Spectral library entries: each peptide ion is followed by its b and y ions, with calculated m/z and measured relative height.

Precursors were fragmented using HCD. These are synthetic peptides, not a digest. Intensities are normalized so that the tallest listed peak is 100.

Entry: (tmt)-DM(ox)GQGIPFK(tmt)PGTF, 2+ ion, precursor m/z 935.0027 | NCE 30
166.0863	1	y1
267.1339	2	y2
345.1971	25	b1
421.2082	18	y4
492.2325	6	b2
549.2540	3	b3
677.3126	9	b4
724.9022	100	b9^2+
734.3340	16	b5
778.4661	18	y5
801.9393	5	b11^2+
847.4181	50	b6
852.4632	12	b12^2+
925.5345	4	y6
1022.5872	87	y7
1091.5393	4	b8
1135.6713	3	y8
1192.6927	7	y9
1377.7728	3	y11
1448.7972	3	b9

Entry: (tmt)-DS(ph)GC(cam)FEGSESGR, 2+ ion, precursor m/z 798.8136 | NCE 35
175.1190	76	y1
232.1404	32	y2
319.1725	70	y3
345.1971	100	b1
448.2150	8	y4
512.1955	26	b2
535.2471	10	y5
592.2686	74	y6
721.3111	18	y7
729.2476	9	b4
868.3795	18	y8
876.3160	7	b5
1005.3586	14	b6
1028.4102	11	y9
1085.4316	58	y10

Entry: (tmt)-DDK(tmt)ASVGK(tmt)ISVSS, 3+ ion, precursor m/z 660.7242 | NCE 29
106.0499	10	y1
193.0819	21	y2
345.1971	80	b1
409.2446	31	b3^2+
444.7632	41	b4^2+
460.2241	92	b2
488.2792	54	b5^2+
537.8134	59	b6^2+
566.3242	15	b7^2+
744.9531	18	b8^2+
760.9742	100	y11^2+
801.4951	15	b9^2+
817.4820	15	b3
818.4877	41	y12^2+
849.5243	10	y6
906.5458	36	y7
1005.6142	15	y8
1092.6462	13	y9
1163.6833	5	y10

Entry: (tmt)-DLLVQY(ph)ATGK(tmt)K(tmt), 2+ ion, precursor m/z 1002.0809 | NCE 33
345.1971	67	b1
376.2757	61	y1
458.2812	55	b2
571.3653	100	b3
670.4337	68	b4
716.9019	10	y8^2+
773.4440	9	y9^2+
790.5551	36	y3
798.4922	24	b5
829.9860	39	y10^2+
891.6028	27	y4
1041.5220	15	b6
1112.5591	15	b7
1205.6696	18	y6
1333.7281	11	y7
1432.7965	28	y8

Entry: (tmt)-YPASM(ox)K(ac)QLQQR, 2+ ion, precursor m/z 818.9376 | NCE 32
175.1190	21	y1
303.1775	3	y2
393.2336	100	b1
431.2361	5	y3
490.2863	2	b2
544.3202	3	y4
561.3234	6	b3
622.8244	2	y10^2+
648.3555	5	b4
672.3787	3	y5
795.3909	2	b5
842.4843	5	y6
1093.5549	1	b7
1244.6416	4	y10

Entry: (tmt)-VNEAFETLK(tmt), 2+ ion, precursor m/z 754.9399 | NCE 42
329.2386	76	b1
376.2757	100	y1
443.2816	52	b2
489.3598	33	y2
572.3242	85	b3
590.4075	42	y3
643.3613	63	b4
719.4501	18	y4
790.4297	28	b5
866.5185	16	y5
919.4723	33	b6
937.5556	12	y6
1020.5200	14	b7
1066.5981	4	y7
1133.6040	4	b8
1180.6411	8	y8

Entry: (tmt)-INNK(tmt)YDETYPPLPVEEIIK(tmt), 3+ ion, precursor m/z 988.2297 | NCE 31
343.2543	2	b1
376.2757	11	y1
464.8026	1	b4^2+
489.3598	11	y2
528.8287	8	y7^2+
546.3343	2	b5^2+
602.4438	6	y3
603.8478	27	b6^2+
633.8972	1	y9^2+
668.3691	9	b7^2+
682.4235	100	y10^2+
718.8929	25	b8^2+
731.4865	7	y4
763.9552	2	y11^2+
800.4246	85	b9^2+
848.9510	26	b10^2+
860.5291	8	y5
897.4774	5	b11^2+
954.0194	29	b12^2+
959.5975	3	y6
1052.0800	2	b14^2+
1056.6503	46	y7
1116.6013	2	b15^2+
1169.7343	4	y8
1181.1226	4	b16^2+
1206.6884	4	b6
1237.6646	3	b17^2+
1266.7871	17	y9
1294.2067	1	b18^2+
1310.7174	2	y18^2+
1335.7308	2	b7
1363.8398	34	y10
1436.7786	7	b8
1526.9032	2	y11
1599.8419	26	b9
1756.9934	2	y13
1907.0315	2	b12

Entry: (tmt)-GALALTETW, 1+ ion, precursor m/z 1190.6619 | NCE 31
287.1917	5	b1
306.1448	2	y2
358.2288	25	b2
471.3128	49	b3
542.3500	100	b4
655.4340	68	b5
756.4817	40	b6
885.5243	51	b7
986.5720	28	b8

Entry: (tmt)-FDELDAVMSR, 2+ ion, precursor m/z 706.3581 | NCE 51
175.1190	67	y1
262.1510	17	y2
377.2386	23	b1
393.1915	12	y3
492.2656	98	b2
563.2970	48	y5
621.3082	75	b3
678.3239	3	y6
734.3922	16	b4
791.4080	3	y7
849.4192	100	b5
920.4563	13	b6

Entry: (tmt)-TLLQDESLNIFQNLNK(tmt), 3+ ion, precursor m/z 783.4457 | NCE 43
331.2179	43	b1
376.2757	100	y1
444.3019	80	b2
490.3187	89	y2
557.3860	98	b3
603.4027	47	y3
685.4446	79	b4
717.4457	45	y4
800.4716	94	b5
845.5042	15	y5
929.5141	52	b6
992.5726	18	y6
1016.5461	58	b7
1243.6731	20	b9

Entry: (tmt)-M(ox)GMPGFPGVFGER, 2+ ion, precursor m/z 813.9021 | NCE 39
175.1190	86	y1
304.1616	8	y2
361.1830	14	y3
377.2056	14	b1
381.2007	2	y7^2+
434.2271	17	b2
508.2514	15	y4
531.7720	3	y10^2+
565.2676	25	b3
607.3198	4	y5
664.3413	7	y6
719.3418	10	b5
761.3940	62	y7
866.4102	14	b6
908.4625	9	y8
965.4839	13	y9
1020.4844	5	b8
1062.5367	100	y10
1193.5771	8	y11
1250.5986	39	y12

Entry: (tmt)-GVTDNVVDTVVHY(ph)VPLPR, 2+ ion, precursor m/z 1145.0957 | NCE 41
175.1190	41	y1
272.1717	77	y2
287.1917	76	b1
386.2601	45	b2
482.3085	76	y4
487.3078	18	b3
581.3770	21	y5
602.3347	100	b4
716.3776	70	b5
815.4460	40	b6
824.4066	10	y6
914.5145	18	b7
961.4655	19	y7
1029.5414	40	b8
1060.5339	8	y8
1130.5891	20	b9
1260.6500	18	y10
1328.7260	13	b11

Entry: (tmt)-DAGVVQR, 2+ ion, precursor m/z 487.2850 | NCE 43
175.1190	100	y1
303.1775	11	y2
345.1971	26	b1
402.2459	5	y3
416.2343	11	b2
473.2557	77	b3
558.3358	4	y5
572.3242	86	b4
629.3729	64	y6
671.3926	26	b5

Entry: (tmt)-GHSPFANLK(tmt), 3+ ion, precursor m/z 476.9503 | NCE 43
212.6289	44	b2^2+
256.1450	35	b3^2+
287.1917	39	b1
304.6713	29	b4^2+
376.2757	97	y1
378.2055	13	b5^2+
413.7241	3	b6^2+
424.2506	82	b2
489.3598	41	y2
511.2826	100	b3
603.4027	33	y3
608.3354	2	b4
674.4398	27	y4
755.4038	3	b5
821.5082	6	y5
826.4409	2	b6